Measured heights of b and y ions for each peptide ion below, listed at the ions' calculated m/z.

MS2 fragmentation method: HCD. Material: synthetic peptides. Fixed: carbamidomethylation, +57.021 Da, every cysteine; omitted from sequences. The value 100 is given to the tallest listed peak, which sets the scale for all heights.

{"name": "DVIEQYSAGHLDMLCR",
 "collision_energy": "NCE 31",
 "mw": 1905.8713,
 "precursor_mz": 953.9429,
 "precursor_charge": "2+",
 "mz": [175.119, 215.103, 328.187, 335.150, 448.234, 457.229, 501.236, 579.274, 580.271, 585.288, 661.803, 694.301, 725.832, 748.351, 790.353, 807.385, 846.895, 896.429, 944.444, 963.442, 1001.466, 1072.503, 1100.501, 1159.535, 1213.585, 1322.598, 1328.612, 1450.657, 1459.652, 1572.736, 1579.699, 1692.783],
 "rel": [11, 49, 33, 11, 10, 23, 5, 48, 10, 7, 19, 27, 11, 6, 27, 28, 28, 4, 25, 2, 66, 45, 7, 100, 2, 71, 7, 34, 5, 2, 34, 6],
 "ion": ["y_1", "b_2", "b_3", "y_2", "y_3", "b_4", "y_8²⁺", "y_4", "y_10²⁺", "b_5", "y_11²⁺", "y_5", "y_12²⁺", "b_6", "y_13²⁺", "y_6", "y_14²⁺", "y_15²⁺", "y_7", "b_9", "y_8", "y_9", "b_10", "y_10", "b_11", "y_11", "b_12", "y_12", "b_13", "b_14", "y_13", "y_14"]}

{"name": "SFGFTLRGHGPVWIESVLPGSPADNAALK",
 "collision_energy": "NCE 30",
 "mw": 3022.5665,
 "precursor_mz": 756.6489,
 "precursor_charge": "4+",
 "mz": [147.113, 235.108, 260.197, 292.129, 331.234, 400.219, 402.271, 443.735, 516.314, 519.277, 520.772, 530.770, 540.245, 562.291, 577.314, 579.296, 591.302, 628.830, 631.341, 653.329, 702.378, 713.378, 721.870, 778.412, 799.431, 809.430, 842.933, 866.452, 886.449, 886.463, 935.984, 943.484, 979.519, 992.526, 1003.511, 1040.537, 1060.532, 1153.621, 1161.605, 1256.653],
 "rel": [17, 7, 10, 4, 7, 38, 5, 9, 17, 3, 77, 6, 8, 3, 6, 6, 3, 45, 15, 6, 17, 4, 63, 59, 80, 7, 60, 8, 78, 78, 29, 34, 5, 27, 22, 100, 11, 4, 2, 12],
 "ion": ["y_1", "b_2", "y_2", "b_3", "y_3", "y_8²⁺", "y_4", "y_9²⁺", "y_5", "b_14³⁺", "y_11²⁺", "b_10²⁺", "b_5", "b_15³⁺", "y_12²⁺", "b_11²⁺", "b_16³⁺", "b_12²⁺", "y_6", "b_6", "y_7", "b_20³⁺", "b_13²⁺", "b_14²⁺", "y_8", "b_7", "b_15²⁺", "b_8", "b_16²⁺", "y_9", "b_17²⁺", "y_10", "y_28³⁺", "b_18²⁺", "b_9", "y_11", "b_10", "y_12", "b_22²⁺", "b_12"]}

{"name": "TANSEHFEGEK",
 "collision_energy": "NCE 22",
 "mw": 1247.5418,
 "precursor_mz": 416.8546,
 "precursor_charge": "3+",
 "mz": [147.113, 173.092, 287.135, 320.638, 333.177, 373.677, 374.167, 438.198, 462.219, 481.714, 487.204, 538.736, 551.725, 574.254, 609.288, 640.269, 746.347, 875.389, 962.421],
 "rel": [4, 21, 1, 1, 2, 2, 1, 2, 2, 13, 1, 100, 1, 35, 4, 1, 3, 2, 1],
 "ion": ["y_1", "b_2", "b_3", "b_6²⁺", "y_3", "y_6²⁺", "b_4", "y_7²⁺", "y_4", "y_8²⁺", "b_9²⁺", "y_9²⁺", "b_10²⁺", "y_10²⁺", "y_5", "b_6", "y_6", "y_7", "y_8"]}

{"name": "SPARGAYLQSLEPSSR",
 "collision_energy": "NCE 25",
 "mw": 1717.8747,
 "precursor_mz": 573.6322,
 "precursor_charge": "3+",
 "mz": [175.119, 223.622, 262.151, 288.143, 344.685, 349.183, 352.180, 388.201, 408.722, 412.230, 446.236, 452.230, 472.751, 508.772, 516.267, 540.289, 572.809, 575.278, 637.330, 688.362, 703.352, 767.902, 775.394, 816.429, 816.436, 903.453, 944.495, 1016.537, 1031.527, 1144.611, 1273.654],
 "rel": [1, 11, 1, 1, 2, 3, 6, 4, 18, 2, 100, 5, 27, 2, 25, 7, 6, 59, 15, 29, 30, 1, 64, 35, 35, 15, 17, 2, 11, 2, 3],
 "ion": ["y_1", "y_4²⁺", "y_2", "y_5²⁺", "y_6²⁺", "y_3", "b_7²⁺", "y_7²⁺", "b_8²⁺", "b_4", "y_4", "y_8²⁺", "b_9²⁺", "y_9²⁺", "b_10²⁺", "b_6", "b_11²⁺", "y_5", "b_12²⁺", "y_6", "b_7", "y_14²⁺", "y_7", "y_15²⁺", "b_8", "y_8", "b_9", "y_9", "b_10", "b_11", "b_12"]}

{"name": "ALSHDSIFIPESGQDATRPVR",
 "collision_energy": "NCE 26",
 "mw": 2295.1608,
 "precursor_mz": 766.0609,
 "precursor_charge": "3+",
 "mz": [175.119, 185.128, 350.217, 371.240, 409.219, 524.246, 543.786, 611.278, 649.325, 656.834, 713.376, 724.362, 786.910, 843.452, 871.431, 886.968, 944.482, 984.515, 1013.011, 1056.527],
 "rel": [13, 13, 15, 4, 15, 24, 24, 13, 5, 64, 25, 15, 84, 30, 14, 75, 100, 18, 13, 33],
 "ion": ["y_1", "b_2", "y_6²⁺", "y_3", "b_4", "b_5", "y_10²⁺", "b_6", "b_12²⁺", "y_12²⁺", "y_13²⁺", "b_7", "y_14²⁺", "y_15²⁺", "b_8", "y_16²⁺", "y_17²⁺", "b_9", "y_18²⁺", "y_19²⁺"]}

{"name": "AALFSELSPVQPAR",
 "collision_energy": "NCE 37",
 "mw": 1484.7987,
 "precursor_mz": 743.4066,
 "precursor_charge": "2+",
 "mz": [143.081, 175.119, 246.156, 256.166, 343.209, 403.234, 471.267, 490.266, 570.336, 619.309, 667.389, 754.421, 867.505, 996.547, 1083.579, 1230.648, 1343.732],
 "rel": [16, 21, 1, 43, 42, 3, 9, 1, 4, 1, 100, 99, 67, 36, 93, 40, 4],
 "ion": ["b_2", "y_1", "y_2", "b_3", "y_3", "b_4", "y_4", "b_5", "y_5", "b_6", "y_6", "y_7", "y_8", "y_9", "y_10", "y_11", "y_12"]}